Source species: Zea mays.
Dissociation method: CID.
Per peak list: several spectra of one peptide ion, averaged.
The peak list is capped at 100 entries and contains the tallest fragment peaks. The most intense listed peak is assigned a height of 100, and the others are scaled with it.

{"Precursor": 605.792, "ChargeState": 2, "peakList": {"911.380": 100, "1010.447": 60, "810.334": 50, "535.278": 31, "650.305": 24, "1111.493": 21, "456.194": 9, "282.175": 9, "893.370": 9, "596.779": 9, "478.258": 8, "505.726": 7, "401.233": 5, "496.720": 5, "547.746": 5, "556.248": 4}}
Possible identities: {"VTVTC(+57.02)DGPFSK": "high"}
Modifications: carbamidomethylation on C5
Formula: C52H83N13O18S
Calculated mass: 1209.5700 Da
Share of listed intensity explained: 99%
Bond coverage: 7 of 10
Order taken from the database: P8-K11
Fragment annotation: 478.26 y4; 535.28 y5 +G; 650.31 y6 +D; 810.33 y7 +C(+57.02); 911.38 y8 +T; 456.19 y8^2; 1010.45 y9 +V; 505.73 y9^2; 1111.49 y10 +T; 556.25 y10^2; 401.23 b4; 893.37 y8-H2O; 496.72 y9-H2O^2; 282.18 b3-H2O; 596.78 p-H2O^2